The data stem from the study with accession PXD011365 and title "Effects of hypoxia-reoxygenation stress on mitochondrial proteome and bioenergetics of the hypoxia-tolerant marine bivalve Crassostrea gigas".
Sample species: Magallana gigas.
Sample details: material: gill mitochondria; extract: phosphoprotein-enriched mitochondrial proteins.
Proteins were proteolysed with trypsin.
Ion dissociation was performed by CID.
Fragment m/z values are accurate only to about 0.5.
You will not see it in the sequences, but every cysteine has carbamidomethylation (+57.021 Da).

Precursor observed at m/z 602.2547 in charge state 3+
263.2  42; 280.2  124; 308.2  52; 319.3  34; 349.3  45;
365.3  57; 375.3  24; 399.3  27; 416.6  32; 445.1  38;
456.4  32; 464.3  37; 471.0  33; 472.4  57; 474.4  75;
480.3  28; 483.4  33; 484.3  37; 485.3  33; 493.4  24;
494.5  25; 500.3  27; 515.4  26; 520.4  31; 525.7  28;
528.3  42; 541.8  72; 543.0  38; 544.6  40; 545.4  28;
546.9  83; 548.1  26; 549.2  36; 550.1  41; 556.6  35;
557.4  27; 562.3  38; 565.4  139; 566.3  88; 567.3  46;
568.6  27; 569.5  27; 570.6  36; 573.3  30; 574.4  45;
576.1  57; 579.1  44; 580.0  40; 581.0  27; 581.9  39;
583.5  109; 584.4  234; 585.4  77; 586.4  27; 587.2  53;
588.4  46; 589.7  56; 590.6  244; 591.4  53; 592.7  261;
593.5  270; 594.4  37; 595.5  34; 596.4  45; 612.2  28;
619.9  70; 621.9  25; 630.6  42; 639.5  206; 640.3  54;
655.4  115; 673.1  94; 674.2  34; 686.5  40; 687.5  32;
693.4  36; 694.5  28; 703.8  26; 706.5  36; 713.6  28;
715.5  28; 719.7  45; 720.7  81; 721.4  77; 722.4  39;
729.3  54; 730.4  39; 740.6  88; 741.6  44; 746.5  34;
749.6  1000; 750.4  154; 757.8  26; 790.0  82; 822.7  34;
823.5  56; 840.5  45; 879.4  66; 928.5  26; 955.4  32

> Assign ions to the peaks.
y3 +SSR (349.3); y4 +D (464.3); y5 +T (565.4); y6 +Q (693.4); y7 +F (840.5); y9(2+) +HD (546.9); y11(2+) +GQ (639.5); y13(2+) +GY (749.6); b2 +CF (308.2); b3 +G (365.3); b4 +Y (528.3); y13-18(2+) (740.6); a2 (280.2); y12(2+) or b12-17(2+) (720.7)

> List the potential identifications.
1) CFGYGQHDFQTDSSR, 90%